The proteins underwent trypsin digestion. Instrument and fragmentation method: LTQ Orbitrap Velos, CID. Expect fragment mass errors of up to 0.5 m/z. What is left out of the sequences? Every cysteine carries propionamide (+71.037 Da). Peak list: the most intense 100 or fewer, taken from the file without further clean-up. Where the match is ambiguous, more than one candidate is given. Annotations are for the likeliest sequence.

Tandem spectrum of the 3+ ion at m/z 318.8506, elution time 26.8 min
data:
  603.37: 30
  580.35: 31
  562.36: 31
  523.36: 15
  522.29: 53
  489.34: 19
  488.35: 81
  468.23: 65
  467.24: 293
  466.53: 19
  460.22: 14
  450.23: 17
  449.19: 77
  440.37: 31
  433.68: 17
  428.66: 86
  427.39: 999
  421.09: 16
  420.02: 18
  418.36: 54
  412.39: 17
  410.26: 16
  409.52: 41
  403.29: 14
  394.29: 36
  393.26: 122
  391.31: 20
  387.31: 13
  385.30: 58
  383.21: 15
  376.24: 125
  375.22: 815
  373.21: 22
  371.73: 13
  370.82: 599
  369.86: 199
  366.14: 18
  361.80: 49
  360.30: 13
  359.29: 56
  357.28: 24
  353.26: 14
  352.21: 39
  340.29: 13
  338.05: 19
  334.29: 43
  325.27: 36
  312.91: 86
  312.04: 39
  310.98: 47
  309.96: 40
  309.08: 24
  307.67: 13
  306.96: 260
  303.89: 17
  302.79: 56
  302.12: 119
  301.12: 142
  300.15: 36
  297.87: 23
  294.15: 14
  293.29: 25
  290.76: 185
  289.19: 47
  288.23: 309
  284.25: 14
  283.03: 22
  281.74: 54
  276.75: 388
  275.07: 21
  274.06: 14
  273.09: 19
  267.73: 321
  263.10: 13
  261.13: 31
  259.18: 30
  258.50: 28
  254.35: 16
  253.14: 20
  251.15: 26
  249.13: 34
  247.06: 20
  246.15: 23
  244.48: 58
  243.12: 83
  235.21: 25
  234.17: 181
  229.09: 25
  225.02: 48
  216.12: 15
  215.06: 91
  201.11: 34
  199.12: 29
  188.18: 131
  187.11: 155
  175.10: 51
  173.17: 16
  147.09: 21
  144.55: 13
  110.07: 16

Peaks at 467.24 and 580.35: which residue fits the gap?
The separation is 113.11, consistent with leucine or isoleucine (L/I) at residue mass 113.08.

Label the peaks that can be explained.
y(1): 175.10
y(2): 288.23
y(3): 375.22
y(4): 488.35
y(5): 603.37
y(6)++: 370.82
y(7)++: 427.39
b(2): 215.06
b(3): 352.21
b(4): 467.24
b(4)++: 234.17
b(5): 580.35
b(5)++: 290.76
y(3)-H2O: 357.28
a(2): 187.11
p-H2O+++: 312.91
y(3) 13C: 376.24
b(4) 13C: 468.23
y(4) 13C: 489.34

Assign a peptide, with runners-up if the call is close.
TLHDISLR 99%

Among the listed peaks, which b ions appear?
b2, b3, b4 and b5.